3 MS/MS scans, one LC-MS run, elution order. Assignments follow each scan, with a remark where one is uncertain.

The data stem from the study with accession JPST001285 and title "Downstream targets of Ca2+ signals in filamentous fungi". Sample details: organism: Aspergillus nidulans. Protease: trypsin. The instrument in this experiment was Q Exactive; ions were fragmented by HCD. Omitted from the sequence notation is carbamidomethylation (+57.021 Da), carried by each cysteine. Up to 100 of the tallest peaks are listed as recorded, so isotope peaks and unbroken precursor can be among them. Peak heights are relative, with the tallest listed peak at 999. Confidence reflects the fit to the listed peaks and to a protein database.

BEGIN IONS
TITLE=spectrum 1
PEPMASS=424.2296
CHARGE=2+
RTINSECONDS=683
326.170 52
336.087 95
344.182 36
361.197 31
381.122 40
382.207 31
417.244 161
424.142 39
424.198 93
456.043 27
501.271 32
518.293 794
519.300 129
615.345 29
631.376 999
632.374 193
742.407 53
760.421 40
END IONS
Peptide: SEITELR - 0.90
PTMs: none
Assignments: 326.17 [internal-EIT-H2O], 344.18 [internal-EIT], 417.24 [y3], 501.27 [y4-NH3], 518.29 [y4], 519.30 [y4 isotope], 631.38 [y5], 632.37 [y5 isotope], 742.41 [y6-H2O], 760.42 [y6]

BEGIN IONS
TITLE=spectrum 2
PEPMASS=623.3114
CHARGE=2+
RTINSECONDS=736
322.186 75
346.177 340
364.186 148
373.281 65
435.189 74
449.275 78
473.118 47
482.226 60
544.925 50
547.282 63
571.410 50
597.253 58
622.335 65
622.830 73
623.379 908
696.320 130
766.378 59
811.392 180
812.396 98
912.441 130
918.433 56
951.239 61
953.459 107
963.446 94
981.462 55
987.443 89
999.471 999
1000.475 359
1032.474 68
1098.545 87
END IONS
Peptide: FVSTTYS(+27.99)GVTR - 0.45 / FVSTTYSGVT(+27.99)R - 0.40
Too few site-determining ions to place the modification firmly.
Assignments (best match): 435.19 [internal-YS(+27.99)GV], 547.28 [y5], 811.39 [y7], 812.40 [y7 isotope], 912.44 [y8], 981.46 [y9-H2O], 999.47 [y9], 1000.48 [y9 isotope], 1098.55 [y10]

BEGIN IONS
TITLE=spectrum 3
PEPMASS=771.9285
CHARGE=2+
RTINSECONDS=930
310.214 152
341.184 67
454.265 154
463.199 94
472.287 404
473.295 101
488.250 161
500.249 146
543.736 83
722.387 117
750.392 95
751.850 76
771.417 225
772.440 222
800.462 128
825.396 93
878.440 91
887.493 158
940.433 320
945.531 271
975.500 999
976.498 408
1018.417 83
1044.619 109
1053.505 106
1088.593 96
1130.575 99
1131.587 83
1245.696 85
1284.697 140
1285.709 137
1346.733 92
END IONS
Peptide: SGIPVIPQGNLYQR selected as M+1 - 0.90
PTMs: none | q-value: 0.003
Assignments: 310.21 [internal-IPV], 454.27 [b5], 488.25 [y8^2+], 750.39 [y6], 878.44 [y7], 945.53 [b10-H2O], 975.50 [y8], 976.50 [y8 isotope], 1088.59 [y9], 1284.70 [y11], 1285.71 [y11 isotope]